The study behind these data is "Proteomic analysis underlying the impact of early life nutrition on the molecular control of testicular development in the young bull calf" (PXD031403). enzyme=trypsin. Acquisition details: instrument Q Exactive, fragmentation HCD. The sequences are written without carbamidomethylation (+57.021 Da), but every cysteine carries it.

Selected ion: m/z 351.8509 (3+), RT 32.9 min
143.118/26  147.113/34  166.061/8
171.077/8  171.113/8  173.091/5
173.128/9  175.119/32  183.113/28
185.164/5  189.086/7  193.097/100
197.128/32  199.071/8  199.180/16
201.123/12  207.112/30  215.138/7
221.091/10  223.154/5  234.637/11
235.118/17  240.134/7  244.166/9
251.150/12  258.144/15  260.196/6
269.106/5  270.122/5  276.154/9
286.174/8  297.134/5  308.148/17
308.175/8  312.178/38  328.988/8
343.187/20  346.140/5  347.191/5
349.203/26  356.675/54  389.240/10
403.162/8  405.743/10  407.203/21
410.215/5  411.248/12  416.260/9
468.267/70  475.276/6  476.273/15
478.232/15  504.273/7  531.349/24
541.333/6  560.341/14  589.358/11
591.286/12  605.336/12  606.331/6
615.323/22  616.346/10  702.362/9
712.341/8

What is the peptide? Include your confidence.
EVIPHMAEK, probability 99%

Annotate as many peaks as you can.
147.113 y1, 276.154 y2, 347.191 y3, 478.232 y4, 308.148 y5++, 712.341 y6, 356.675 y6++, 258.144 y2-H2O, 201.123 a2

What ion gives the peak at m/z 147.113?
The peak at m/z 147.113 is the ion y1, which here means the last residue (K), charge 1+.

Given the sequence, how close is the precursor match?
Theoretical m/z 351.8514; mass error -1.5 ppm.

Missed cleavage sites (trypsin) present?
None.

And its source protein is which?
UDP-glucose ceramide glucosyltransferase-like 1 (UGGT2, A0AAA9RVW3), residues 1277 to 1285.